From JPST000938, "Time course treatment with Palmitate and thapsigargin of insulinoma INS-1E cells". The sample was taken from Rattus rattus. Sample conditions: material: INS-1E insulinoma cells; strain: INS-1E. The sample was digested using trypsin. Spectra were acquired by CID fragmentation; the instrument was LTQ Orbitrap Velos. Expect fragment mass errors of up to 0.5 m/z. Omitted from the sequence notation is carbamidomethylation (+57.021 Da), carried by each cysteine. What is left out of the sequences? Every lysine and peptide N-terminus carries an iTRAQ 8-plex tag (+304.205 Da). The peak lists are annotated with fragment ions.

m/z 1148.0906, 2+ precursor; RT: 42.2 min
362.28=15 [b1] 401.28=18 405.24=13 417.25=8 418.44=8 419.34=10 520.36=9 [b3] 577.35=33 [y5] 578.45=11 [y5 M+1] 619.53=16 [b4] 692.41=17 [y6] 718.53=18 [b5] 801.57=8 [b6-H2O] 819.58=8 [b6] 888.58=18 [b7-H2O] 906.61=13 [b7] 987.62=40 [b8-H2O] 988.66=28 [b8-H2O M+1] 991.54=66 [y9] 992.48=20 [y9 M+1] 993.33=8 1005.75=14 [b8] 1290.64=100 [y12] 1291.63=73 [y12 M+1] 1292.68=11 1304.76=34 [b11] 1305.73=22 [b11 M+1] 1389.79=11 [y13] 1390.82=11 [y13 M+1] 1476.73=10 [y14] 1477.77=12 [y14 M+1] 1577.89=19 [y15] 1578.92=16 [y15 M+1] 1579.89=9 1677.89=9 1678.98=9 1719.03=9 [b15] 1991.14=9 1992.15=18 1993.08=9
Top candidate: GTGVVTSVPSDSPDDFAALR (firm, 99%)
Mods: only the fixed ones | Mass error: -1.3 ppm | Matched intensity: 82% | Cleavages seen: 10 of 19 | Observed mass: 2294.167 Da